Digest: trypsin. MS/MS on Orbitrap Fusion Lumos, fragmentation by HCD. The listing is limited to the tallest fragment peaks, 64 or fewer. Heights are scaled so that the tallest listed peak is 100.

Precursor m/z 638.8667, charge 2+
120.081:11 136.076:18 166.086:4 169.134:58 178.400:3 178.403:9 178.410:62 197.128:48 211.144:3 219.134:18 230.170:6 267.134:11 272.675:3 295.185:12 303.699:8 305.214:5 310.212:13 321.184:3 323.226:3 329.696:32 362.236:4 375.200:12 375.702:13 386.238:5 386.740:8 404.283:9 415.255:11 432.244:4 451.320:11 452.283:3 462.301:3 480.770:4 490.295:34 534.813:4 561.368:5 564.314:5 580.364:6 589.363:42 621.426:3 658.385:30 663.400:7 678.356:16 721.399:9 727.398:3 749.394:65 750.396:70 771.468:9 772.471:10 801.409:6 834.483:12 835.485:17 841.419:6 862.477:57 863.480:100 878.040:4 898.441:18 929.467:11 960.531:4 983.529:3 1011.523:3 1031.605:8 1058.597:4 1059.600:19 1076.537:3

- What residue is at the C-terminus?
  Residue: serine (S).

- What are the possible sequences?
  (tmtpro)-GQVC(cam)LPVIS
Assignment confidence: high
Other contenders: nothing close

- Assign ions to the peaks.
  219.134 (y2) | 305.214 (tag ion) | 310.212 (LPV internal) | 362.236 (b1) | 415.255 (y4) | 462.301 (a2) | 490.295 (b2) | 561.368 (a3) | 589.363 (b3) | 721.399 (a4) | 749.394 (b4) | 834.483 (a5) | 862.477 (b5) | 1058.597 (b7)

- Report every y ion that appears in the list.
  y2 and y4.

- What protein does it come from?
  Ubiquitin-conjugating enzyme E2 L3 (UBE2L3, P68036), residues 83 to 91 (not unique: other genes encoding it, 1).

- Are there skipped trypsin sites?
  The peptide contains none.